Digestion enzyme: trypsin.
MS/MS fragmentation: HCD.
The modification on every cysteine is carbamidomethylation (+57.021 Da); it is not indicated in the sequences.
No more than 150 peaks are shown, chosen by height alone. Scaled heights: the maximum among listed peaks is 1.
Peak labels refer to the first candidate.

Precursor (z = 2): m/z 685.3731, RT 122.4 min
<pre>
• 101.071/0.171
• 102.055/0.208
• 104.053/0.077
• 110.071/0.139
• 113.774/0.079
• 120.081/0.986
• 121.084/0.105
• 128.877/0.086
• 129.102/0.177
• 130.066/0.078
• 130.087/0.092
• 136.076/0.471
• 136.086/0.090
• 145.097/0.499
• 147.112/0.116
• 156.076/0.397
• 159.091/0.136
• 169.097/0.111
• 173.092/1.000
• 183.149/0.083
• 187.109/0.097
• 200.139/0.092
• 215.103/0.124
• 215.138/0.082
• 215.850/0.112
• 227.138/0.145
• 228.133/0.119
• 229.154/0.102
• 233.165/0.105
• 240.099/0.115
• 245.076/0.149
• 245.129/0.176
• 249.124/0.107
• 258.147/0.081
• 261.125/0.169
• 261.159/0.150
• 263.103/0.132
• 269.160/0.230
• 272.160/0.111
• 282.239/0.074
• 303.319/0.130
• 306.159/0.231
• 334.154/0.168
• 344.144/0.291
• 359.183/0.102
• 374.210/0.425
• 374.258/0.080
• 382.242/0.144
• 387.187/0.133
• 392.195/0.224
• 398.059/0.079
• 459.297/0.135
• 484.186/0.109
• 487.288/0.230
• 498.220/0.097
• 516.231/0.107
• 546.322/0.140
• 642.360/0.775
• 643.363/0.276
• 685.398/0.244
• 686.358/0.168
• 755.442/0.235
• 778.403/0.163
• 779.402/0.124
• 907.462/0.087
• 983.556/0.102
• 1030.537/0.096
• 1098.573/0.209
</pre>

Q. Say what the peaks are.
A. 156.076 [y1], 269.160 [y2], 382.242 [y3], 642.360 [y5], 755.442 [y6], 983.556 [y8], 1098.573 [y9], 173.092 [b2], 272.160 [b3], 387.187 [b4], 516.231 [b5], 498.220 [b5-H2O], 145.097 [a2], 344.144 [internal VDE], 487.288 [internal LPYL], 102.055 [Imm-E], 110.071 [Imm-H], 136.076 [Imm-Y], 643.363 [y5 13C]

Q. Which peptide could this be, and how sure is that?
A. TAVDEVLPYLLH [high, 99%]